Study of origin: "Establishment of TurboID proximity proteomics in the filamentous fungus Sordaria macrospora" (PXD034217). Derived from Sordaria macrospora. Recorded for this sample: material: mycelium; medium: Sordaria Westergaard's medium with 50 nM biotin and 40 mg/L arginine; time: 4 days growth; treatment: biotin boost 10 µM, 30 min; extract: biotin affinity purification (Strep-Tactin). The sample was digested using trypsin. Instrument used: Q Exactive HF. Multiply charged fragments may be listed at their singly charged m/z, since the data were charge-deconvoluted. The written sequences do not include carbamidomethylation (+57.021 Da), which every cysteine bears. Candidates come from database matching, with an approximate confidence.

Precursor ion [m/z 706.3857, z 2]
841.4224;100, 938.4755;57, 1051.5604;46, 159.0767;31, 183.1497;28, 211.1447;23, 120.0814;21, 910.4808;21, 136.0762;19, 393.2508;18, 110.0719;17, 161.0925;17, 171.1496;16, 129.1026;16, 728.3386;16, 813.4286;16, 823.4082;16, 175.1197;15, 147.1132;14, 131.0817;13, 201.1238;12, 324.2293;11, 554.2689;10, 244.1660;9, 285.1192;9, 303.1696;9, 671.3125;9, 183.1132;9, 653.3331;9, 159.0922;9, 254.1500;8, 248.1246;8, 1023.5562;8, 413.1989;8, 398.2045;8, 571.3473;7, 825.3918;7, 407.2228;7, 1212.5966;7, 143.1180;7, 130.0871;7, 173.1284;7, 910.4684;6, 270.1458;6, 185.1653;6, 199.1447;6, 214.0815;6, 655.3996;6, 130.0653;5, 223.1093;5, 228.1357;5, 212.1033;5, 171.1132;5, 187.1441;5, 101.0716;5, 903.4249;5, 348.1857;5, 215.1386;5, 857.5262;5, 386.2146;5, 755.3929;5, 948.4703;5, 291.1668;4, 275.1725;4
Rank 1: LGHSEFGLPILSAA
Reliability: very strong, 99%
Mods: none; Calculated monoisotopic mass: 1410.7507 Da; Error: +4.3 ppm; Share of listed intensity explained: 46%; Bonds covered: 8 of 13; Measured neutral mass: 1410.757 Da; Residues the ladder does not order: L1-G2, H3-F6
Fragment matches: b8 841.4224 | b9 938.4755 | b10 1051.5604 | Imm-F 120.0814 | a9 910.4808 | Imm-H 110.0719 | y2 161.0925 | b7 728.3386 | a8 813.4286 | b8-H2O 823.4082 | LPI internal 324.2293 | b6 671.3125 | y3 248.1246 | y6 571.3473 | a2 143.1180 | b2 171.1132